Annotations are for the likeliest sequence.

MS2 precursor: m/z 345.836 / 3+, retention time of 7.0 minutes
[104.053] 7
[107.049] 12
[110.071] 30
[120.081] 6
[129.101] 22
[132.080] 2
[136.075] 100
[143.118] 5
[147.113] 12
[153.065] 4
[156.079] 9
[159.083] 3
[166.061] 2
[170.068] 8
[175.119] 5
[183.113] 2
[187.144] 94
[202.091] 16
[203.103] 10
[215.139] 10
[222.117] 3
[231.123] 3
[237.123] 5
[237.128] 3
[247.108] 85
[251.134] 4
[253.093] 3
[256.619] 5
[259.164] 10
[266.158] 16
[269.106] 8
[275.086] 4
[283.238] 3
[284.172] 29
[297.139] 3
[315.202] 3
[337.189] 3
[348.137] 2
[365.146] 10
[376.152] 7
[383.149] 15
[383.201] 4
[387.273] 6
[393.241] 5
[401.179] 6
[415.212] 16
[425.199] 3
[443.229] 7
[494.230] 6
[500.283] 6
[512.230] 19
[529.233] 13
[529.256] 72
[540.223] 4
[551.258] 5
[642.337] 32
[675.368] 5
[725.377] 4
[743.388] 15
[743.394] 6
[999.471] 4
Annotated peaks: 104.053: imm. M | 110.071: imm. H | 129.101: y1-H2O | 136.075: imm. Y | 147.113: y1 | 187.144: internal-TI-CO | 215.139: internal-TI | 256.619: y4-NH3²⁺ | 269.106: internal-MH | 284.172: y2 | 376.152: b3-H2O | 383.149: internal-NMH | 415.212: y3 | 512.230: y4-NH3 | 529.256: y4 | 642.337: y5 | 725.377: y6-H2O | 743.388: y6
Sequence: EYTINMHK (confidence 99%)
Modifications: none; Formula: C45H70N12O14S; Intensity explained: 60%; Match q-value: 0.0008; Measured neutral mass: 1034.486 Da; Residues the ladder does not order: E1-Y2

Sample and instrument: Digestion protease: trypsin.